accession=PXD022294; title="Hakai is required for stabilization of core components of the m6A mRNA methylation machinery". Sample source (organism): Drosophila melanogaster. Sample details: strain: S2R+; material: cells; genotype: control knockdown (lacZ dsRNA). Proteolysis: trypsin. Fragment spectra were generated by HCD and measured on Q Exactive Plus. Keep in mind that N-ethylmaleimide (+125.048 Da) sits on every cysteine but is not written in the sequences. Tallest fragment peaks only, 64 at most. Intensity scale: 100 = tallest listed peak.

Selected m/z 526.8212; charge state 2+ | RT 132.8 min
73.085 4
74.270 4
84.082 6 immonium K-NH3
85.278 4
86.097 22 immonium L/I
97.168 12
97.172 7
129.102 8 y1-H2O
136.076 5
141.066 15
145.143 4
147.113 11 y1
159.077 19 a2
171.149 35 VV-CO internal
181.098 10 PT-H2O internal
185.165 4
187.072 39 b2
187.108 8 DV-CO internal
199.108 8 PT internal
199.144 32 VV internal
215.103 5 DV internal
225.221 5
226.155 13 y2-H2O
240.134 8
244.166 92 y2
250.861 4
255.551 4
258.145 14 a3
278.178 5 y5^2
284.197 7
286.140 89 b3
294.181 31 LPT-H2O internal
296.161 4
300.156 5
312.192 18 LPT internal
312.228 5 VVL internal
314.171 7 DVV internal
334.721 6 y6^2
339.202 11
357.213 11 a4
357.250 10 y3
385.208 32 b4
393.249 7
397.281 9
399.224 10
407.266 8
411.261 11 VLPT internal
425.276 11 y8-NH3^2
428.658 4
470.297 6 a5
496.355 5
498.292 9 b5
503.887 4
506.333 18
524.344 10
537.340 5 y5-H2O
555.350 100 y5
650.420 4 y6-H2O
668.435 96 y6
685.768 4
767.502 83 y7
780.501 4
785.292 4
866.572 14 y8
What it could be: {"ADVVLPTIPK": "99%"}
Modifications: none
Explained intensity: 82%
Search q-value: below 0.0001
Residues whose order the peaks leave open: A1-D2, P6-T7